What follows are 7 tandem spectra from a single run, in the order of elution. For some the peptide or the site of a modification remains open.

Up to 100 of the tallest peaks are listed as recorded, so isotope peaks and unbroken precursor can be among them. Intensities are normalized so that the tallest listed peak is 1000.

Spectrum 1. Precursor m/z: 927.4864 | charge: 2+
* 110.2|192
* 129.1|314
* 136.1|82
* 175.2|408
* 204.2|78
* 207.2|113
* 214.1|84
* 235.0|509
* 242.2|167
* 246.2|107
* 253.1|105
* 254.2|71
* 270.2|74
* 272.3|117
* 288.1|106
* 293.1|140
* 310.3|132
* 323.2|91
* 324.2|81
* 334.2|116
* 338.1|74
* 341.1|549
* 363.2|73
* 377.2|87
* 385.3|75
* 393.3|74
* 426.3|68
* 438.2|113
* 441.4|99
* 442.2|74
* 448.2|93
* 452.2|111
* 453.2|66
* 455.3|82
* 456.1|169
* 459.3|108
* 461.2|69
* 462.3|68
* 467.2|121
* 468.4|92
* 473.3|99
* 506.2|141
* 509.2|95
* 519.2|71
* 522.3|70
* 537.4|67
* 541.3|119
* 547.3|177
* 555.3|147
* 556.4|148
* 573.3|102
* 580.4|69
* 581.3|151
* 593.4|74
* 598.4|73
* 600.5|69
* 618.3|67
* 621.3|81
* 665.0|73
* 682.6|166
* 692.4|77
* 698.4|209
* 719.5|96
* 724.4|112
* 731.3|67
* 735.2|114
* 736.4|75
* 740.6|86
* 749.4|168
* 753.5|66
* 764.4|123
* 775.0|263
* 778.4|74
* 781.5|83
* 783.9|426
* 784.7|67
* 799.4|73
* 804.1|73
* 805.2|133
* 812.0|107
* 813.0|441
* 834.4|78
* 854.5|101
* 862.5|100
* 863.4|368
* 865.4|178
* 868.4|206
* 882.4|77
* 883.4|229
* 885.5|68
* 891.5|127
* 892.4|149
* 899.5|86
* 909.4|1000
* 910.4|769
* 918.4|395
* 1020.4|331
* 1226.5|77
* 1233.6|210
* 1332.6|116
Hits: {"TK[+58.0055]PHVNVGTIGHVDHGK": "fair"}
Explained peaks:
341.1: y3
783.9: y15(2+)
918.4: precursor-18(2+)
1020.4: y10
129.1: y1-18
1233.6: y12
110.2: imm(H)
456.1: y4
749.4: y7
555.3: y5
891.5: b8
1332.6: y13
735.2: b6 or y14(2+)
438.2: y4-18
288.1: b2
854.5: b16(2+)
862.5: y8
323.2: y3-18
621.3: b5
204.2: y2
834.4: b7
692.4: y6
385.3: b3
270.2: b2-18
593.4: a5
522.3: b4
537.4: y5-18
731.3: y7-18

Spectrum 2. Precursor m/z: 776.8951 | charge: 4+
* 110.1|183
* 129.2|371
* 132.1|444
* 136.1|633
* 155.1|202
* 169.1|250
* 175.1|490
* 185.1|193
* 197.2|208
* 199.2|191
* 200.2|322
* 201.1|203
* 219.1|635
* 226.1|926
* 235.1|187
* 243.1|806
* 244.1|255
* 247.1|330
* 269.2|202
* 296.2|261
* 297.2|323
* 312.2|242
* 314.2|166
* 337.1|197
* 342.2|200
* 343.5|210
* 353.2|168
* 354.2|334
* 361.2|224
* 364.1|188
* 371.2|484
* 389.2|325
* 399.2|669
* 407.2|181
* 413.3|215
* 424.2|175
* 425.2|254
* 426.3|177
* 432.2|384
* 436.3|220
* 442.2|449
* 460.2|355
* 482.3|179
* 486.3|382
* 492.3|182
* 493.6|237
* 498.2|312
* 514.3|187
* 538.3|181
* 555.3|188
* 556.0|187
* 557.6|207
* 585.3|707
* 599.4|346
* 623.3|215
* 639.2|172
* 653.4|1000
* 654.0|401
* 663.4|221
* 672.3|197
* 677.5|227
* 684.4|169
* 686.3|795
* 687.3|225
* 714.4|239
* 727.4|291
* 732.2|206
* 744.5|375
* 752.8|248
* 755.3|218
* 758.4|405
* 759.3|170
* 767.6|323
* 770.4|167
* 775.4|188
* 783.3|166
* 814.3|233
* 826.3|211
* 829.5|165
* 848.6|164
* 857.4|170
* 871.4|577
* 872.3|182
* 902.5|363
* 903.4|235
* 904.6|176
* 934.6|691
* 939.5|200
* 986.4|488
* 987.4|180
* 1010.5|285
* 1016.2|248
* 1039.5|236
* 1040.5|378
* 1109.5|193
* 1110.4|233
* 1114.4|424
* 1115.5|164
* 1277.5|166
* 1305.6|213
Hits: {"NQQALEVLKPHQEPTLYGADGQTSVSHR via the M+1 peak": "firm"}
Explained peaks:
243.1: b2
686.3: y6
585.3: y5
399.2: y3
136.1: imm(Y)
871.4: y8
175.1: y1
986.4: y9
371.2: b3
442.2: b4
758.4: b13(2+)
1040.5: y19(2+)
902.5: b25(3+)
354.2: b3-17
200.2: y3(2+)
498.2: y4
425.2: b4-17
312.2: y2
1039.5: y10-18
814.3: y7
687.3: y6 iso1
436.3: y8(2+)
555.3: b5
110.1: imm(H)
872.3: y8 iso1
538.3: b5-17 or b14(3+)
987.4: y9 iso1
424.2: b4-18
857.4: b15(2+)
684.4: b6
1277.5: y12
848.6: b15-18(2+)

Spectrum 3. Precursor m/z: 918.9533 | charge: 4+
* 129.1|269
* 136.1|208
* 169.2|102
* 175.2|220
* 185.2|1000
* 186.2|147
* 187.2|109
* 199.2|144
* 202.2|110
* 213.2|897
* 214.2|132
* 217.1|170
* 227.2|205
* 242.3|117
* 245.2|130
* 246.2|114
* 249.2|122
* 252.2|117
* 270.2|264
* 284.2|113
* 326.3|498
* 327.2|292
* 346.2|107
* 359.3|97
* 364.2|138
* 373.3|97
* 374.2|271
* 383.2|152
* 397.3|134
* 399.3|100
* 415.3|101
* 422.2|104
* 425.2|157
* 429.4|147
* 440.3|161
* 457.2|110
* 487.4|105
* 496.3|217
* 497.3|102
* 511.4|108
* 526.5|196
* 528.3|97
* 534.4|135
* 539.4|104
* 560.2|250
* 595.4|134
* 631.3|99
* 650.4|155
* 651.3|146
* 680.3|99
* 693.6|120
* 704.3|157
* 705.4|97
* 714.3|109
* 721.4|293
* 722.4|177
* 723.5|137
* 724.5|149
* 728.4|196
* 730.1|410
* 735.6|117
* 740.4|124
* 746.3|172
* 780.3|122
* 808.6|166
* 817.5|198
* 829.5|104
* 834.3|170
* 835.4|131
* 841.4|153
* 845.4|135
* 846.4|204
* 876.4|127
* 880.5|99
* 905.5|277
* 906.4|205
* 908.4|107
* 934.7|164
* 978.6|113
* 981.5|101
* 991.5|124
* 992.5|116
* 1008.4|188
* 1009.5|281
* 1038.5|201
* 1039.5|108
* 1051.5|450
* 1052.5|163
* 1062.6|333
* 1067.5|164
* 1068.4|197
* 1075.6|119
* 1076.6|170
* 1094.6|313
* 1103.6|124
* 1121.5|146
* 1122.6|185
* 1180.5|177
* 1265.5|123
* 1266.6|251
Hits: {"VILVNSNPATIM[+15.9949]TDPEMADATYIEPIHW[+31.9898]EVVR": "fair"}
Explained peaks:
185.2: a2
213.2: b2
326.3: b3
730.1: y18(3+)
1094.6: y18(2+)
175.2: y1
136.1: imm(Y)
1122.6: b11
1067.5: y8
425.2: b4
740.4: b7
539.4: b5
981.5: y16(2+) or a10
373.3: y3

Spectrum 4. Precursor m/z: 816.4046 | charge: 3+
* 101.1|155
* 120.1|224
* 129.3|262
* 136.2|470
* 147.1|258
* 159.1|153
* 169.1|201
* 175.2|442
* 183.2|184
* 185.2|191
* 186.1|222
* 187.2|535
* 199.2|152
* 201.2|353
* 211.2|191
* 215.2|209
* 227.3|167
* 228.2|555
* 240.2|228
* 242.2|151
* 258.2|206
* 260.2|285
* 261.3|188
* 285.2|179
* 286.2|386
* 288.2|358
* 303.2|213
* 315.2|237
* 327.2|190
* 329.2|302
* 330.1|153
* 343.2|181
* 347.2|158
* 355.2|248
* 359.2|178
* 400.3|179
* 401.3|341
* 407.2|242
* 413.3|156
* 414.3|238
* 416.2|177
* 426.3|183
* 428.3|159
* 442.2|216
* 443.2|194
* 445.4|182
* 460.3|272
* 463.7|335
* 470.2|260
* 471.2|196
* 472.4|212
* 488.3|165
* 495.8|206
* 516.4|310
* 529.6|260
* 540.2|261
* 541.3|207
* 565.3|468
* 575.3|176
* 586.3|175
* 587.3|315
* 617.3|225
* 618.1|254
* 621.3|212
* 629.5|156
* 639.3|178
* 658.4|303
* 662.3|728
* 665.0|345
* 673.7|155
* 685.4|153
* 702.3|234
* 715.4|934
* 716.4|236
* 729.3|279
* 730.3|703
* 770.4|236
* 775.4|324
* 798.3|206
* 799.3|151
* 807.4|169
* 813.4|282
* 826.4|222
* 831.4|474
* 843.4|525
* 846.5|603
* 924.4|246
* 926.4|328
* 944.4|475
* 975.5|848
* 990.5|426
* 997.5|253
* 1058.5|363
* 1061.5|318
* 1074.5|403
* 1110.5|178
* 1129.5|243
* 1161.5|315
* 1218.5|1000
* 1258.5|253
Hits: {"[+26.0157]-RGDDFITLNAEQAM[+15.9949]QGAADILR": "fair"}
Explained peaks:
715.4: y7
730.3: b6
843.4: y8
944.4: b8
831.4: b7
565.3: b10(2+)
175.2: y1
990.5: y9
1058.5: b9
288.2: y2
201.2: y3(2+)
401.3: y3
926.4: b8-18
1061.5: y10
587.3: y5
516.4: y4
658.4: y6
729.3: b13(2+)
470.2: b4
1258.5: b11
355.2: b3
1129.5: b10
716.4: y7 iso1
702.3: a6
240.2: b2
617.3: b5
120.1: imm(F)
826.4: y8-17
442.2: a4
495.8: y9(2+)
327.2: a3
183.2: b1
416.2: b7(2+)

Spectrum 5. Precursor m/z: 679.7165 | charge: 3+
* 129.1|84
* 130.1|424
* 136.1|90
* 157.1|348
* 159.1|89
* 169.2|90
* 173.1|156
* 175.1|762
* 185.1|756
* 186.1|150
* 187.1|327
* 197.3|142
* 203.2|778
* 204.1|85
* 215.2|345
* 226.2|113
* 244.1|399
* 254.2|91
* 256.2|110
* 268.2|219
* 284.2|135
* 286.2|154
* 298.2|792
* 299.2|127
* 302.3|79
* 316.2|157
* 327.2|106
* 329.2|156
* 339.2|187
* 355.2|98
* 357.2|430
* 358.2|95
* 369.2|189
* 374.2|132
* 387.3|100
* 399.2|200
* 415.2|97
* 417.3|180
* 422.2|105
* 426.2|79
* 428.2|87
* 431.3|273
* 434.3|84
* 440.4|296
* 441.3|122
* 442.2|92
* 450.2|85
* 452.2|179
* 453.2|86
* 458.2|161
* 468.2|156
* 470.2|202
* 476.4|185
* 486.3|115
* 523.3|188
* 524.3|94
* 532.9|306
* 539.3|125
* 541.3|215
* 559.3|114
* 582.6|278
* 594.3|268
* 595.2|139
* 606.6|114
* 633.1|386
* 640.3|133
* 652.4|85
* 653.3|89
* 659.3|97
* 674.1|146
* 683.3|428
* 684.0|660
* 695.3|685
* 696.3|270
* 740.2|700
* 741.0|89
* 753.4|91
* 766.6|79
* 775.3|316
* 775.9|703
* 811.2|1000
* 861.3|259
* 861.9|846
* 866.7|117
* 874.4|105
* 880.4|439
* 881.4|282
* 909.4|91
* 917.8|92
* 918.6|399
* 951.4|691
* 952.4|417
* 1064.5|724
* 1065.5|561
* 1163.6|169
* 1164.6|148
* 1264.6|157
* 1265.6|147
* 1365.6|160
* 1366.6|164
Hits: {"TTLTAAITTVLAK[+57.0215]TYGGAAR": "fair"}
Explained peaks:
811.2: y16(2+)
861.9: y17(2+)
203.2: b2
175.1: y1
1064.5: y10
775.9: y15(2+)
740.2: y14(2+)
951.4: y9
695.3: y7
1065.5: y10 iso1
880.4: y8
683.3: y13(2+)
952.4: y9 iso1
633.1: y12(2+)
157.1: y1-18
532.9: y10(2+)
881.4: y8 iso1
582.6: y11(2+)
431.3: y5
696.3: y7 iso1
594.3: y6
541.3: b6-18 or y16(3+)
470.2: b5-18
399.2: b4-18
476.4: y9(2+)
417.3: b4
1163.6: y11
1366.6: y13 iso1
1365.6: y13
1264.6: y12
316.2: b3
1164.6: y11 iso1
1265.6: y12 iso1
595.2: y6 iso1
374.2: y4
559.3: b6
874.4: b9
136.1: imm(Y)
766.6: y15-18(2+)

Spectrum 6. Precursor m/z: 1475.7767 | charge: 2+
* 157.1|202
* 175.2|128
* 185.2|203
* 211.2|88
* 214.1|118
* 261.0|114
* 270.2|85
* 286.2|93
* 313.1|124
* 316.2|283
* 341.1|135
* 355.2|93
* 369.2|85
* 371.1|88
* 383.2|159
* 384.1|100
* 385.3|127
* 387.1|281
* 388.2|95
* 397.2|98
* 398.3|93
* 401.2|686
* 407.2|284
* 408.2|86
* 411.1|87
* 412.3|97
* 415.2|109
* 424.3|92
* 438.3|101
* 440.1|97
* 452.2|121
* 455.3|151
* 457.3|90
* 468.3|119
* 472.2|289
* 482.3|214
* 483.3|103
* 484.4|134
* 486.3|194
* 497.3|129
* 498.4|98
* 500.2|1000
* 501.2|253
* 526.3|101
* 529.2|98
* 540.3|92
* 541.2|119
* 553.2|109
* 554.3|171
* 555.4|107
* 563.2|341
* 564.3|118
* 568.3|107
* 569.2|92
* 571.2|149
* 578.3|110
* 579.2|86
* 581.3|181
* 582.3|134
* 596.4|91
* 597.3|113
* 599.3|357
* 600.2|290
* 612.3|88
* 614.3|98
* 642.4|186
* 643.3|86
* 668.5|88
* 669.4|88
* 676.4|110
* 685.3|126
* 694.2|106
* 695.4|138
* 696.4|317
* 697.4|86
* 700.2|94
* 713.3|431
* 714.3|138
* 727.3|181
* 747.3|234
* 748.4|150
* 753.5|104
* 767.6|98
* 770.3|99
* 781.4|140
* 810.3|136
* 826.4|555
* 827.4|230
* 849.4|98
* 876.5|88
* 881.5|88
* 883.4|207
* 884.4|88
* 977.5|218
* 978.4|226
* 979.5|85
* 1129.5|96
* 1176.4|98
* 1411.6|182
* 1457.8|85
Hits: {"AITDVVNIGIGGSDLGPFM[+15.9949]VTEALRPYK via the M+1 peak": "firm"}
Explained peaks:
500.2: b5
401.2: b4
826.4: b8
713.3: b7
599.3: b6
563.2: y4
696.4: b7-17
472.2: a5
407.2: y3
501.2: b5 iso1
747.3: y6
827.4: b8 iso1
978.4: b10-18
977.5: y8
482.3: b5-18
883.4: b9
157.1: a2
581.3: b6-18
383.2: b4-18
571.2: a6
695.4: b7-18
714.3: b7 iso1
685.3: a7
564.3: y4 iso1
676.4: y5
286.2: b3
884.4: b9 iso1
876.5: y7
697.4: b7-17 iso1
408.2: y3 iso1

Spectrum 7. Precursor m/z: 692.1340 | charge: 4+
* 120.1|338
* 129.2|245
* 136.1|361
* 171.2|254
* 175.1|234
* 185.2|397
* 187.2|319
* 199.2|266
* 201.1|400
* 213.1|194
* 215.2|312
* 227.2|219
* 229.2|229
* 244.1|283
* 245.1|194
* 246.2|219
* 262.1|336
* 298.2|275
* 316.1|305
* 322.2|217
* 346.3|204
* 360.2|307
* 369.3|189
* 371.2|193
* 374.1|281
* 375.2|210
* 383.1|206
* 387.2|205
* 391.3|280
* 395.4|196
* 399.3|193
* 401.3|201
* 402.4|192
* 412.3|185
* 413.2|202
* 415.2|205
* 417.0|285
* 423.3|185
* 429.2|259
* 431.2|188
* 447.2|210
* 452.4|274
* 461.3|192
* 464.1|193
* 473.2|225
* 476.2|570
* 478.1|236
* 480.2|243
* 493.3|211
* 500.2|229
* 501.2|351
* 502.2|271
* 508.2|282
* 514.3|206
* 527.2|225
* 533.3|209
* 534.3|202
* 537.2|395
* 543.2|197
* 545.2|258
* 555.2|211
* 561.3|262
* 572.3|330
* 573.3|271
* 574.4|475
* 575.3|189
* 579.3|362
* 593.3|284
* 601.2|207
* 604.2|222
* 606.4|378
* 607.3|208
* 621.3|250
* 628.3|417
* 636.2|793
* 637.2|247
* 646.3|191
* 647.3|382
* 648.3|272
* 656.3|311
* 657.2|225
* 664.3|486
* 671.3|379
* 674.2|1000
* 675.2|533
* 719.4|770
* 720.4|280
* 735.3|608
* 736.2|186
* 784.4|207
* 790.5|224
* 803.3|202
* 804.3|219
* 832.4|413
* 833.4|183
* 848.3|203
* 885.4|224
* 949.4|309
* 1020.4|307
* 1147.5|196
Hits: {"[+26.0157]-AGKPLLIIAEDVEGEALATLVVNTM[+15.9949]R": "fair"}
Explained peaks:
636.2: y5
719.4: b7
735.3: y6
476.2: b5-17
574.4: b11(2+)
832.4: b8
537.2: y4
606.4: b6
949.4: y8
1020.4: y9
360.2: b7(2+)
720.4: b7 iso1
452.4: b9(2+)
637.2: y5 iso1
175.1: y1
322.2: y2
493.3: b5
848.3: y7
736.2: y6 iso1
423.3: y3
833.4: b8 iso1

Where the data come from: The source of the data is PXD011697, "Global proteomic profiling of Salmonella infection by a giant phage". Sample source (organism): Salmonella phage SPN3US. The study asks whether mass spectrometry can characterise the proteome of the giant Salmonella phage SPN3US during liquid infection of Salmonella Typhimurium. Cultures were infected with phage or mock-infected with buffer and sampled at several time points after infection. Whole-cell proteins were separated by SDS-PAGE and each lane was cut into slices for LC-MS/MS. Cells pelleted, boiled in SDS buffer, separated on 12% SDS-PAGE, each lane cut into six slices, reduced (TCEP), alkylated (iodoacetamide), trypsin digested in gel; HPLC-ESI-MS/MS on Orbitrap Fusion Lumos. The peptides result from digestion with trypsin. MS/MS acquired on Orbitrap Fusion Lumos. Low-resolution MS/MS; allow 0.5 m/z on fragment masses.